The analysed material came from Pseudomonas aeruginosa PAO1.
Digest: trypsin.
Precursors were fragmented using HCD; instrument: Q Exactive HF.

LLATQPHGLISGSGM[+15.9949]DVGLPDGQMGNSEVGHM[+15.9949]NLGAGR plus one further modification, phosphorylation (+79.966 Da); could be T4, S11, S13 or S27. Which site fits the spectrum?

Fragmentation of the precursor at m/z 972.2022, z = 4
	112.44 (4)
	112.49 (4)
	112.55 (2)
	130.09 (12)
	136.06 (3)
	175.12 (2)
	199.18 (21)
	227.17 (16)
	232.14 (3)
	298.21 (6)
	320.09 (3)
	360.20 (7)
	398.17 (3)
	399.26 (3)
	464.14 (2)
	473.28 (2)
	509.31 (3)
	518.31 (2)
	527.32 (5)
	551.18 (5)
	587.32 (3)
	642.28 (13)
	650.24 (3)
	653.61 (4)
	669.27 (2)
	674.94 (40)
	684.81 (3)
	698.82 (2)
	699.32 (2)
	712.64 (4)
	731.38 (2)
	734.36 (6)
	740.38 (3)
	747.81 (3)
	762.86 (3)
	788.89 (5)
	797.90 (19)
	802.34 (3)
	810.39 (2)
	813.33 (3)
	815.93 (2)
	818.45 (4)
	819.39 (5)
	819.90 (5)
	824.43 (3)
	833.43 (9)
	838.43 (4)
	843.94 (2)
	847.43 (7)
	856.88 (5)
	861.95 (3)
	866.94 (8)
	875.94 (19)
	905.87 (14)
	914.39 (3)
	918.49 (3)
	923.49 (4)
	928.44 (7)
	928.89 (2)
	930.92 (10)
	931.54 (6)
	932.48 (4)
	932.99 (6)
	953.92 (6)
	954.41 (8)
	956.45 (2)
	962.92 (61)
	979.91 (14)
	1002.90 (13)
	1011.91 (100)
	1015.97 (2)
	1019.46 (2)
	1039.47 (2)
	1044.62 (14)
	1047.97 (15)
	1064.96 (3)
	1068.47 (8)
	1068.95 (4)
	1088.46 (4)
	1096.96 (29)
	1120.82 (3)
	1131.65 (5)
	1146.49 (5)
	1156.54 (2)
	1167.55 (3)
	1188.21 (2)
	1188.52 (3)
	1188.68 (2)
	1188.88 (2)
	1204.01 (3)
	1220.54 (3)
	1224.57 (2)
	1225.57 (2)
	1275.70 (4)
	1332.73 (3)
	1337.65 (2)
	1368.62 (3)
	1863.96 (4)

What is seen for y19+++ at 674.94, y19++ at 1011.91 and y21++ at 1096.96 fits S27 and does not fit S13. Judged by y19+++ at 674.94, y19++ at 1011.91 and y21++ at 1096.96, the fit is to S27 and not to S11. When tested against y19+++ at 674.94, y19++ at 1011.91 and y21++ at 1096.96, the placement at S27 holds and the placement at T4 does not. The residue carrying it is S27: LLATQPHGLISGSGM[+15.9949]DVGLPDGQMGNS[+79.9663]EVGHM[+15.9949]NLGAGR.

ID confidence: 99%
Fragment matches:
175.12,y1
199.18,a2
227.17,b2
232.14,y2
298.21,b3
320.09,int GM[+15.9949]D
360.20,y4
398.17,int PDGQ
399.26,b4
473.28,y5
509.31,b5-H2O
518.31,int PHGLI
527.32,b5
587.32,y6
674.94,y19+++
698.82,y14-H3PO4++
699.32,y14-H3PO4++ M+1
712.64,y20+++
731.38,b15-H2O++
734.36,y7
740.38,b15++
747.81,y14++
788.89,b16-H2O++
797.90,b16++
813.33,y15++
818.45,b8
838.43,b17-H2O++
847.43,b17++
856.88,y17-H3PO4++
866.94,b18-H2O++
875.94,b18++
905.87,y17++
914.39,y18-H3PO4++
928.44,y9
931.54,b9
932.48,b19++
962.92,y19-H3PO4++
979.91,y19-CH4SO++
1002.90,y19-H2O++
1011.91,y19++
1019.46,y20-H3PO4++
1044.62,b10
1047.97,y21-H3PO4++
1064.96,y21-CH4SO++
1096.96,y21++
1131.65,b11
1146.49,y22++
1156.54,y11
1188.68,b12
1204.01,y23++
1220.54,y36+++
1225.57,y12-H3PO4
1275.70,b13
1332.73,b14
1863.96,b19